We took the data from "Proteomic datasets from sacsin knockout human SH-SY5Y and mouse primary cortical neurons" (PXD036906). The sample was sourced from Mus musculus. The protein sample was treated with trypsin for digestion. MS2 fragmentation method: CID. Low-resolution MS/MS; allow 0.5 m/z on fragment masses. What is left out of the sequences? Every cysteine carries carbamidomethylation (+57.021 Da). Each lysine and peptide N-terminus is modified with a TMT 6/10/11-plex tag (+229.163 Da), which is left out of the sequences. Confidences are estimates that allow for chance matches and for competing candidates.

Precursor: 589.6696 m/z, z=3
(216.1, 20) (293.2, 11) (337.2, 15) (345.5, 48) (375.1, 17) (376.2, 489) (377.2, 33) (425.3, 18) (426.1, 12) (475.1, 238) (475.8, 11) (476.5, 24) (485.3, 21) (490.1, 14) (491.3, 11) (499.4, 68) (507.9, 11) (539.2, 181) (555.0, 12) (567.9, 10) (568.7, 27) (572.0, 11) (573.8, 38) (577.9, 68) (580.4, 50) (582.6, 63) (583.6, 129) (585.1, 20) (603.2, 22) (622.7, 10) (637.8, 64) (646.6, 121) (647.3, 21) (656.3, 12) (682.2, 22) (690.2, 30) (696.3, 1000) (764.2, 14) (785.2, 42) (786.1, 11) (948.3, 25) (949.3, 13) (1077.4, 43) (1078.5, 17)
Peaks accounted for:
y1 +K 376.2
y2 +V 475.1
y3 +Q 603.2
y4 +S 690.2
y4^2+ 345.5
b4 656.3
b5 +E 785.2
b6 +Y 948.3
b7 +E 1077.4
b7^2+ 539.2
b9^2+ +SQ 646.6
b10^2+ +V 696.3
b8-H2O^2+ 573.8
b9-H2O^2+ 637.8
p-H2O^3+ 583.6
y1 iso1 377.2
b5 iso1 786.1
b6 iso1 949.3
b7 iso1 1078.5
Candidates, best first:
* EIIAEYESQVK [secure]
Formula: C74[13C]8H133N15[15N]2O25
Calculated monoisotopic mass: 1765.9868 Da
Error: +0.1 ppm
Matched intensity: 82%
Bond coverage: 7 of 10
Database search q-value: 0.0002
Source protein: SLIT-ROBO Rho GTPase-activating protein 1 (Srgap1, Q91Z69)
Precursor neutral mass: 1765.987 Da